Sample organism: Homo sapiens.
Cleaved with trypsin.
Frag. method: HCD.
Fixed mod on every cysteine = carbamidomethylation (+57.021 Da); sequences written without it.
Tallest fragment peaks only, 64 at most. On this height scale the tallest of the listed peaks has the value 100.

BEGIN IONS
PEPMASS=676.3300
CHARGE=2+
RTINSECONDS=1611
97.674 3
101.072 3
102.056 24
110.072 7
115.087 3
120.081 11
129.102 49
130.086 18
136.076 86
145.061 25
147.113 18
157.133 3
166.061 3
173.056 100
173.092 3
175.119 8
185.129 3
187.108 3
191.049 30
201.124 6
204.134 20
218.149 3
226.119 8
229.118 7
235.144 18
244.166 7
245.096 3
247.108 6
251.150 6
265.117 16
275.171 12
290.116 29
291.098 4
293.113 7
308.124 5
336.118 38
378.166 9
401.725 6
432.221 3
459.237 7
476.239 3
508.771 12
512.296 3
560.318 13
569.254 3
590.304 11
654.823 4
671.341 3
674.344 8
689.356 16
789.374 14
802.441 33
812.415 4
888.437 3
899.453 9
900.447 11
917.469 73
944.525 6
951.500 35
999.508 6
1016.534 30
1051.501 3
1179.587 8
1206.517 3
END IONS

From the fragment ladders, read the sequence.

The precursor appears at m/z 676.3300 with charge 2+; its neutral mass is 1350.645 Da.

y-ion ladder, read starting at the C-terminus, from H2O plus a proton (19.018):
y1 147.113: +128.095 = K
y2 204.134: +57.021 = G
y3 275.171: +71.037 = A
y5 560.318: +285.147 = possibly E + R, or V + W (order not shown)
y6 689.356: +129.038 = E
y7 802.441: +113.085 = L/I
y8 917.469: +115.028 = D
y9 1016.534: +99.065 = V
Delta (MH+ - last y): 335.12 = a gap, left open

b-ion series, N-terminus onward, starting at 1.007 (a proton):
b(n) 173.056: +172.049 = possibly D + G (order not shown)
b(n) 336.118: +163.062 = Y

Partial sequence: {172.049}YVDLE{285.147}AGK. I and L are not distinguished.

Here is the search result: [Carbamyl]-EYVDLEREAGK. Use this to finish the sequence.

172.049: [Carbamyl]-E, 172.048 by calculation
285.147: RE, 285.144 by calculation
Whole peptide: calculated 1350.642 Da, measured 1350.645.

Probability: 99%
Annotation: 147.113 -> y1 +K; 204.134 -> y2 +G; 275.171 -> y3 +A; 560.318 -> y5 +RE; 689.356 -> y6 +E; 802.441 -> y7 +L; 401.725 -> y7 2+; 917.469 -> y8 +D; 459.237 -> y8 2+; 1016.534 -> y9 +V; 508.771 -> y9 2+; 590.304 -> y10 2+ +Y; 173.056 -> b1 +[Carbamyl]-E; 336.118 -> b2 +Y; 129.102 -> y1-H2O; 130.086 -> y1-NH3; 187.108 -> y2-NH3; 671.341 -> y6-H2O; 899.453 -> y8-H2O; 900.447 -> y8-NH3; 999.508 -> y9-NH3; 145.061 -> a1; 308.124 -> a2; 201.124 -> internal DL-CO; 229.118 -> internal DL; 378.166 -> internal YVD; 102.056 -> imm E; 136.076 -> imm Y